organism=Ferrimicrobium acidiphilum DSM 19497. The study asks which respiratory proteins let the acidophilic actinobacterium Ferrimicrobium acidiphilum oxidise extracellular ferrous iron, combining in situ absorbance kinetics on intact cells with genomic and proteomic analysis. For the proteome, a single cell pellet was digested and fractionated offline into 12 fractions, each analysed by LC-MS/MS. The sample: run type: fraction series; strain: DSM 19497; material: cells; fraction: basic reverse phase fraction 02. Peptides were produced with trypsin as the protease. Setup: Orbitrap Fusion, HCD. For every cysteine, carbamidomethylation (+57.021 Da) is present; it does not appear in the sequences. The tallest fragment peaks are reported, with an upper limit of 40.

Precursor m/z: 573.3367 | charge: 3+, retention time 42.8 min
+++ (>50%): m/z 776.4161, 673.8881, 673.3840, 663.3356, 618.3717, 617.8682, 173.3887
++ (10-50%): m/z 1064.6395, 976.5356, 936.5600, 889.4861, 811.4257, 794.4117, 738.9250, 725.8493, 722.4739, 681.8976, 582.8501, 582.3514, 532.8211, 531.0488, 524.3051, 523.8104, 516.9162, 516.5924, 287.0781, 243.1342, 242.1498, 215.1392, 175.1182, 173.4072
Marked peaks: y1 (175.1182) | y6 (722.4739) | y8 (936.5600) | y9 (1064.6395) | y9^2+ (532.8211) | y10^2+ (582.3514) | y11^2+ (617.8682) | y12^2+ (681.8976) | b2 (243.1342) | y9-H2O^2+ (523.8104) | y9-NH3^2+ (524.3051) | y12-NH3^2+ (673.3840) | a2 (215.1392) | y10^2+ iso1 (582.8501) | y11^2+ iso1 (618.3717) | y12-NH3^2+ iso1 (673.8881)
Shortlist:
  ELLQAVQDVHAIIIR, probability 99%
Chemical formula: C77H132N22O22
Precursor mass error: -0.2 ppm
Share of listed intensity explained: 53%
Source protein: D-3-phosphoglycerate dehydrogenase (serA, A0A0D8FW32)
Location: 35-49
Taxon: Ferrimicrobium acidiphilum
Specificity: one end was not made by the enzyme
Order not shown by the fragments: E1-L2, D8-V9, H10-I14